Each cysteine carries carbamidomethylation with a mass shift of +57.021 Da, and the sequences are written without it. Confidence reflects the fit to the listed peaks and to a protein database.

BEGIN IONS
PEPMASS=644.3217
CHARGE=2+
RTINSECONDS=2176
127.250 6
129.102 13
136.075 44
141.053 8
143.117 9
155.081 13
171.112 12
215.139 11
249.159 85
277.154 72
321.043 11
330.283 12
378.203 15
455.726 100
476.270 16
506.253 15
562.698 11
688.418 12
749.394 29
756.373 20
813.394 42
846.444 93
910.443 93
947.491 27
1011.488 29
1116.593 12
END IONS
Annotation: 455.73 -> y8++, 846.44 -> y8-CH4SO, 910.44 -> y8, 249.16 -> a2, 277.15 -> b2, 136.08 -> Imm-Y, 813.39 -> y7, 1011.49 -> y9, 749.39 -> y7-CH4SO, 947.49 -> y9-CH4SO, 756.37 -> y6, 506.25 -> y9++, 378.20 -> b3, 155.08 -> int PG, 215.14 -> int LT
ID: YLTPGFSM(ox)SLR [90%]
PTMs: oxidation on M8
Mass error: -3.2 ppm
Cleavages seen: 4 of 10
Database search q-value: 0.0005
Protein match: Transcription factor jumonji, jmjC domain protein (Fjoh_0802, A5FLT2)
Position in protein: 224-234
Neutral mass: 1286.629 Da

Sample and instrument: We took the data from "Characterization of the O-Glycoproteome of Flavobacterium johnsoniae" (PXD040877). The sample is from Flavobacterium johnsoniae UW101. Sample conditions: strain: UW101; extract: SDS-PAGE gel bands, trypsin digest. The proteins underwent trypsin digestion. MS instrument: Orbitrap Fusion Lumos.